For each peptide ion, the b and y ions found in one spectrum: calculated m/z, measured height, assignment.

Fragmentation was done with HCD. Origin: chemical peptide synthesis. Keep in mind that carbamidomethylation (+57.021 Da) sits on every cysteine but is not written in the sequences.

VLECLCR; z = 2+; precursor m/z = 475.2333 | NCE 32
- 175.119,7 <y1>
- 213.160,15 <b2>
- 304.636,2 <y4^2>
- 335.150,10 <y2>
- 342.202,1 <b3>
- 425.699,1 <y6^2>
- 448.234,10 <y3>
- 608.264,38 <y4>
- 737.307,100 <y5>
- 850.391,28 <y6>

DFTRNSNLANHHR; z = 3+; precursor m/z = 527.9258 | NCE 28
- 175.119,39 <y1>
- 225.122,18 <y3^2>
- 263.103,11 <b2>
- 282.143,16 <y4^2>
- 312.178,38 <y2>
- 317.662,21 <y5^2>
- 361.167,3 <b6^2>
- 364.150,2 <b3>
- 374.204,14 <y6^2>
- 418.188,21 <b7^2>
- 431.226,2 <y7^2>
- 449.237,35 <y3>
- 474.730,30 <b8^2>
- 510.249,7 <b9^2>
- 520.251,4 <b4>
- 531.763,3 <y9^2>
- 563.280,100 <y4>
- 567.270,3 <b10^2>
- 609.814,5 <y10^2>
- 634.317,79 <y5>
- 635.800,14 <b11^2>
- 660.337,39 <y11^2>
- 704.329,19 <b12^2>
- 721.326,13 <b6>
- 733.872,3 <y12^2>
- 747.401,11 <y6>
- 835.369,90 <b7>
- 948.453,23 <b8>
- 1019.490,11 <b9>
- 1133.533,14 <b10>
- 1270.592,4 <b11>

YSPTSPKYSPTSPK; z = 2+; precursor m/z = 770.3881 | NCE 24
- 244.166,13 <y2>
- 251.103,4 <b2>
- 331.198,2 <y3>
- 449.203,1 <b4>
- 536.235,3 <b5>
- 546.290,5 <y10^2>
- 616.330,3 <y6>
- 645.340,100 <y12^2>
- 688.856,14 <y13^2>
- 761.383,43 <b7>
- 779.393,3 <y7>
- 924.446,1 <b8>
- 1004.541,20 <y9>
- 1011.478,2 <b9>
- 1091.573,4 <y10>
- 1192.621,2 <y11>
- 1209.579,1 <b11>
- 1289.674,6 <y12>
- 1296.611,7 <b12>

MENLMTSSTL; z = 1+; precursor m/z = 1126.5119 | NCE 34
- 233.150,6 <y2>
- 261.090,32 <b2>
- 375.133,100 <b3>
- 488.217,35 <b4>
- 619.258,6 <b5>
- 720.305,7 <b6>

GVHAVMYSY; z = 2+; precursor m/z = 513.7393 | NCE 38
- 157.097,1 <b2>
- 182.081,100 <y1>
- 269.113,41 <y2>
- 294.156,49 <b3>
- 365.193,75 <b4>
- 464.262,56 <b5>
- 595.302,26 <b6>
- 758.365,5 <b7>
- 845.397,1 <b8>

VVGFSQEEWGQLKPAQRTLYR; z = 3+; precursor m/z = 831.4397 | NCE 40
- 175.119,100 <y1>
- 199.144,61 <b2>
- 256.166,53 <b3>
- 338.182,13 <y2>
- 451.266,11 <y3>
- 502.785,29 <y8^2>
- 552.314,19 <y4>
- 566.833,11 <y9^2>
- 623.375,24 <y10^2>
- 687.404,11 <y11^2>
- 708.415,10 <y5>
- 715.915,43 <y12^2>
- 808.955,59 <y13^2>
- 873.476,39 <y14^2>
- 937.997,30 <y15^2>
- 1004.564,27 <y8>
- 1045.542,31 <y17^2>
- 1147.587,41 <y19^2>